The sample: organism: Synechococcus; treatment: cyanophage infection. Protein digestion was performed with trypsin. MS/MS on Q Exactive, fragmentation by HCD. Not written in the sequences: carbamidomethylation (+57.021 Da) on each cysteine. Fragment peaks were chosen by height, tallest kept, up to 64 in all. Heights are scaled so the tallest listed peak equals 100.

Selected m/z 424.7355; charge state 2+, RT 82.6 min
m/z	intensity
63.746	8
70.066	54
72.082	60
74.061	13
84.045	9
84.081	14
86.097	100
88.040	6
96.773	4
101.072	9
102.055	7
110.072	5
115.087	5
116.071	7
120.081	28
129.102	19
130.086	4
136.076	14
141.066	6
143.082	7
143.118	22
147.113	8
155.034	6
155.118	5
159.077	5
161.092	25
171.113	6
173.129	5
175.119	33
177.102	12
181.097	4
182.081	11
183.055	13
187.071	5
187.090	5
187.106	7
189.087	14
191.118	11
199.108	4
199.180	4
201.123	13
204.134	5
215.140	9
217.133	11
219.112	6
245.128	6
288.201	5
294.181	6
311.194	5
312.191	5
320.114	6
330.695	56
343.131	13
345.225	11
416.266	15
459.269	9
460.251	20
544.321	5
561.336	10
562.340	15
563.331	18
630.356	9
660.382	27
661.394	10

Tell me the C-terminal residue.
It is arginine (R).

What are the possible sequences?
TSPFLQR 90%

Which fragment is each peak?
imm P (70.066), a1 (74.061), imm Q-NH3 (84.045), imm L/I (86.097), imm Q (101.072), imm F (120.081), a2 (161.092), y1 (175.119), b2 (189.087), internal-PF-CO (217.133), internal-PF (245.128), y5++ (330.695), y3 (416.266), y4 (563.331), y5 (660.382)

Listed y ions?
y1, y3, y4 and y5.

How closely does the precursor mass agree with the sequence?
m/z (calc) = 424.7349; error = +1.5 ppm.

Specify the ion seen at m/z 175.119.
The peak at m/z 175.119 is y1: the last residue (R), charge 1+.

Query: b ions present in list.
b2.